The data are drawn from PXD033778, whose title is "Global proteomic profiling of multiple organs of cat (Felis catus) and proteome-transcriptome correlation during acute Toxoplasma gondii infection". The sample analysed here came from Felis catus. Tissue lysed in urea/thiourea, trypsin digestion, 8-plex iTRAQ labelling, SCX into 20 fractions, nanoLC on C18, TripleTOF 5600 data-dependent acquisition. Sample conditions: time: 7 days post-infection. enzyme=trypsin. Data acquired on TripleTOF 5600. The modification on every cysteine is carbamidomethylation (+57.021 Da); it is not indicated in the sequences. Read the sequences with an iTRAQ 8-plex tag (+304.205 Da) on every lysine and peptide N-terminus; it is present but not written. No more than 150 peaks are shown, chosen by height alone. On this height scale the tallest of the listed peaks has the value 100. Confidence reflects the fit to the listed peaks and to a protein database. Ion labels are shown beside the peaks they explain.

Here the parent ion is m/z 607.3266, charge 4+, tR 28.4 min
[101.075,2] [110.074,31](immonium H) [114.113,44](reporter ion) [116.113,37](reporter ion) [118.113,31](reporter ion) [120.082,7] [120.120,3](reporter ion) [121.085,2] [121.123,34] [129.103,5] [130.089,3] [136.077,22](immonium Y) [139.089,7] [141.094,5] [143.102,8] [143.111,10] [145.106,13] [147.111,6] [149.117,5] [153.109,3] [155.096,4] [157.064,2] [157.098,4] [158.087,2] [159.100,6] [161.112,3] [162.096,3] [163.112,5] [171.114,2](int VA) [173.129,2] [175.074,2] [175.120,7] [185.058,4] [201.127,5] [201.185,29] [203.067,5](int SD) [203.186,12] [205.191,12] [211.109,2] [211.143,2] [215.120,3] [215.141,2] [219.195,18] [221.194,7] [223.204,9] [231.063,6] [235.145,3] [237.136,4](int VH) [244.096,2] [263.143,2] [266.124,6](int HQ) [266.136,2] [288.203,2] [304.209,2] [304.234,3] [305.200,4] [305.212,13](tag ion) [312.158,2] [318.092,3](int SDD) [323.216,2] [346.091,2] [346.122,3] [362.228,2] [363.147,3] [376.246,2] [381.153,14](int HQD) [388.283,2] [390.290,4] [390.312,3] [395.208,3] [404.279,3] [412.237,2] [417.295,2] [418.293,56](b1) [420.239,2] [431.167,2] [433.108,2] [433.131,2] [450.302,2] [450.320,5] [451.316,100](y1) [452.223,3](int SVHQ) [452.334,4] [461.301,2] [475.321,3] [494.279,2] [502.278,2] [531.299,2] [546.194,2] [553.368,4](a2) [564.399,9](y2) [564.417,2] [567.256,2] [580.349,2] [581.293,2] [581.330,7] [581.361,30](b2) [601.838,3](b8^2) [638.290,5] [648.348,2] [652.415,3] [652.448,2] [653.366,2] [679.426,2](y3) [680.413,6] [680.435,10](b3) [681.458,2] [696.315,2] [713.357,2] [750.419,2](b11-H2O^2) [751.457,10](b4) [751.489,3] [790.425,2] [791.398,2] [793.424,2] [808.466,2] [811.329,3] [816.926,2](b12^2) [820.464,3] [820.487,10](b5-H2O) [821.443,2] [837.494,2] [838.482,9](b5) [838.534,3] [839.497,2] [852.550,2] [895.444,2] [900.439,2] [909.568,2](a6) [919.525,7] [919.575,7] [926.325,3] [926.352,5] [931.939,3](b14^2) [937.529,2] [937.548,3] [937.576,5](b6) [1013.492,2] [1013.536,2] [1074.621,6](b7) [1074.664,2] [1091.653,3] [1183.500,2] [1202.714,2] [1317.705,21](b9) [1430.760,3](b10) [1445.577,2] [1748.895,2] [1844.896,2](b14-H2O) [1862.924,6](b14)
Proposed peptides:
#1 IYVASVHQDLSDDDIK (very strong)
Modifications: only the fixed ones; Calculated mass: 2425.2950 Da; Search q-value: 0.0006; Source protein: Poly(U)-binding-splicing factor PUF60 (PUF60, A0ABI7VSR7); Position in protein: 342-357; Species: Felis catus; Residues whose order the peaks leave open: S11-D12